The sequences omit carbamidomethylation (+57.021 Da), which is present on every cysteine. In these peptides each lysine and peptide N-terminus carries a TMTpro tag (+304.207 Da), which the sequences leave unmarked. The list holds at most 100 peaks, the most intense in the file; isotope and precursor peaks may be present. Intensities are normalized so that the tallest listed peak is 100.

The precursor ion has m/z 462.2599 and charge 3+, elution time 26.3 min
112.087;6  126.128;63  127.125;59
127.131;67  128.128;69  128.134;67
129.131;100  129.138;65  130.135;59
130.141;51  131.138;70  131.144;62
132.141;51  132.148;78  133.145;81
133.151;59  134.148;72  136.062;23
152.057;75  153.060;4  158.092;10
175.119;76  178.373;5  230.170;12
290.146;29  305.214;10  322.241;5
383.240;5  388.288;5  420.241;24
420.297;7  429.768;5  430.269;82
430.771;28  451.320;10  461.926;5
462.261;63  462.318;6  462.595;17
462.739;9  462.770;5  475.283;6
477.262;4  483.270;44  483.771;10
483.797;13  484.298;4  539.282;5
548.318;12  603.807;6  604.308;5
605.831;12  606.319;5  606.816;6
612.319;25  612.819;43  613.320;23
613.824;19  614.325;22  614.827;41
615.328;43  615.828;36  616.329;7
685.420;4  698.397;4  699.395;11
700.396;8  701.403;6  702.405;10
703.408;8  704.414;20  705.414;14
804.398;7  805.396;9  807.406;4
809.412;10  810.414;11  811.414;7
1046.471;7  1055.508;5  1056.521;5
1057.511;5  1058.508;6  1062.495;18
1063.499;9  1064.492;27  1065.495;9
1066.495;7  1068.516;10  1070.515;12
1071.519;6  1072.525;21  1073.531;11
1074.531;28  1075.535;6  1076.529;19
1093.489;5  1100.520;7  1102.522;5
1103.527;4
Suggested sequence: DGGKEDR (confidence 99%)
Matched intensity: 60%; Bonds covered: 5 of 6; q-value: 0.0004; Taxon: Mus musculus; Neutral mass: 1383.758 Da; Order taken from the database: G3-K4
Peak identities:
175.119 → y1+
290.146 → y2+
483.270 → y6++
420.241 → b1+
477.262 → b2+
483.797 → b4++
548.318 → b5++
605.831 → b6++
158.092 → y1-NH3+
475.283 → b4-NH3++
462.261 → precursor+++
112.087 → imm R-NH3
305.214 → tag ion
126.128 → tag reporter
127.125 → tag reporter
127.131 → tag reporter
128.128 → tag reporter
128.134 → tag reporter
129.131 → tag reporter
129.138 → tag reporter
130.135 → tag reporter
130.141 → tag reporter
131.138 → tag reporter
131.144 → tag reporter
132.141 → tag reporter
132.148 → tag reporter
133.145 → tag reporter
133.151 → tag reporter
134.148 → tag reporter
462.595 → precursor+++ M+1
483.771 → y6++ M+1
484.298 → b4++ M+1

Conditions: This sample is of Mus musculus origin. Digest: trypsin. Spectra from Orbitrap Fusion Lumos, fragmentation method HCD.